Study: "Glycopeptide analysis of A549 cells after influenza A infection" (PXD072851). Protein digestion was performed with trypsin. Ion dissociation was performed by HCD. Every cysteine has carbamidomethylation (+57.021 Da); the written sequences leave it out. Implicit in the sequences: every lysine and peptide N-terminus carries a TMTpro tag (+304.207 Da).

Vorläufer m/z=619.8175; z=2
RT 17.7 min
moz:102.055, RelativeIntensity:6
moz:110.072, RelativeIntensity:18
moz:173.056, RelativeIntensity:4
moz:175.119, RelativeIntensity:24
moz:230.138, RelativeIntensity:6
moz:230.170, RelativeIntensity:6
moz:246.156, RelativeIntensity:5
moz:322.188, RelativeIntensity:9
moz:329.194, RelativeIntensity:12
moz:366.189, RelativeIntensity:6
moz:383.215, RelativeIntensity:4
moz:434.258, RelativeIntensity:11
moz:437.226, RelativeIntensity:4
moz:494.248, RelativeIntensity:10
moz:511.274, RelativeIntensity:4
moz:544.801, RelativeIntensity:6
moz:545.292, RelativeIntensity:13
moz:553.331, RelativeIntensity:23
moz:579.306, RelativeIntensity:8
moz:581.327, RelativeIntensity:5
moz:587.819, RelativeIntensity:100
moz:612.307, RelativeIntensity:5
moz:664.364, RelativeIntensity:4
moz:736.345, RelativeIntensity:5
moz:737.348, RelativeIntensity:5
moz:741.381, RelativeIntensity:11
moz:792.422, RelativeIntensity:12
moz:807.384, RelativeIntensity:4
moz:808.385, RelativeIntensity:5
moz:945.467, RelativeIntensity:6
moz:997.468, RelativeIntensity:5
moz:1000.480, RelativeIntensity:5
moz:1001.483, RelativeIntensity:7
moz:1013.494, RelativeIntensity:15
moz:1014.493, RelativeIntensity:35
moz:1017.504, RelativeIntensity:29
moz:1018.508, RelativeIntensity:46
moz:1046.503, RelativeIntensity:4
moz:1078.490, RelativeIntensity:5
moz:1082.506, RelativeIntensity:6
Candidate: EFM[Oxidation]QHAR [0.99]
Chemical formula: C47[13C]7H84N14[15N]2O15S | Monoisotopic mass: 1237.6198 Da | Matched intensity: 50% | Bonds covered: 6 of 6 | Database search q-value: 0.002 | Residues the ladder does not order: none
Assigned peaks: imm. E 102.055, imm. H 110.072, y1 175.119, y2 246.156, y3-17 366.189, y3 383.215, b1 434.258, y4-17 494.248, y4 511.274, a2 553.331, b2 581.327, precursor-64^2 587.819, b3-64 664.364, y6-64 741.381, b4-64 792.422, b6-18 1046.503